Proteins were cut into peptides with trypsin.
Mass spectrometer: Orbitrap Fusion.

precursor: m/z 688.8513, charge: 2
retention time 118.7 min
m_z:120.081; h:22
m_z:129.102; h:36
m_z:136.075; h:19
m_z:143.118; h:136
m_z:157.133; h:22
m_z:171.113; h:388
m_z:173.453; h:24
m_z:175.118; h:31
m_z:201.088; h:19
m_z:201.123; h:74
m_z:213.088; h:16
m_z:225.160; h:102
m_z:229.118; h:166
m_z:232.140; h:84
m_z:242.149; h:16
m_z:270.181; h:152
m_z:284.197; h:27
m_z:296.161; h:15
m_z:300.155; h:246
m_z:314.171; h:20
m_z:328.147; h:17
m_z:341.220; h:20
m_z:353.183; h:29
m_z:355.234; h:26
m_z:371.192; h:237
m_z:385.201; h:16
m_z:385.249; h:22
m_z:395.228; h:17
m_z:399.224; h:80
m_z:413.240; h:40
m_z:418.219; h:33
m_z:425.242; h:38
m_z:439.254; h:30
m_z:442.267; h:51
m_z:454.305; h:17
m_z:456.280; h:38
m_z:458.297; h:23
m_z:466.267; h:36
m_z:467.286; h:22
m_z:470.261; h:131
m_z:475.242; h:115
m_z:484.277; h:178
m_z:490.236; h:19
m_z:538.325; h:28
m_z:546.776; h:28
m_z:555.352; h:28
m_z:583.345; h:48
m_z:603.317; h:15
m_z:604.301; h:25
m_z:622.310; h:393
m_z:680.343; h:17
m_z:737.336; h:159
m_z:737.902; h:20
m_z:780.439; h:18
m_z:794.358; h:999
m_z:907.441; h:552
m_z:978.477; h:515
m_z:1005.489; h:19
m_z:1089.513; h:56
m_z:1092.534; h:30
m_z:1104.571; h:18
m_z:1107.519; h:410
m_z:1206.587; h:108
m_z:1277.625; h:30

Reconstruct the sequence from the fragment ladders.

The precursor m/z of 688.8513 at charge 2+ translates to a neutral mass of 1375.688 Da.

y ladder from the C-terminus, baseline water + proton = 19.018:
y1 175.118: +156.100 = R
y2 232.140: +57.022 = G
y3 418.219: +186.079 = W
y4 475.242: +57.023 = G
y5 622.310: +147.068 = F
y6 737.336: +115.026 = D
y7 794.358: +57.022 = G
y8 907.441: +113.083 = L/I
y9 978.477: +71.036 = A
y10 1107.519: +129.042 = E
y11 1206.587: +99.068 = V
y12 1277.625: +71.038 = A
Between the last y ion and the whole peptide (MH+): 99.07 = V

b ions, from the N-terminus, starting at a proton (1.007):
b2 171.113: +170.106 = possibly A + V, or G + L/I
b3 270.181: +99.068 = V
b4 399.224: +129.043 = E
b5 470.261: +71.037 = A
b6 583.345: +113.084 = L/I

The matching peptide is VAVEALGDFGWGR; 1375.688 Da is its calculated mass. The steps do not tell L from I, so the letters chosen there are not shown by the ladders.

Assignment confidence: 0.99
Peak annotations:
y1 175.118
y2 232.140
y3 418.219
y4 475.242
y5 622.310
y6 737.336
y7 794.358
y8 907.441
y9 978.477
y10 1107.519
y11 1206.587
y12 1277.625
b2 171.113
b3 270.181
b4 399.224
b5 470.261
b6 583.345
y10-H2O 1089.513
a2 143.118
a5 442.267
a6 555.352
precursor-NH3^2 680.343
internal-EA 201.088
internal-VE-CO 201.123
internal-VE 229.118
internal-ALG 242.149
internal-EAL-H2O 296.161
internal-AVE 300.155
internal-EAL 314.171
internal-AVEA 371.192
internal-VEAL 413.240
imm F 120.081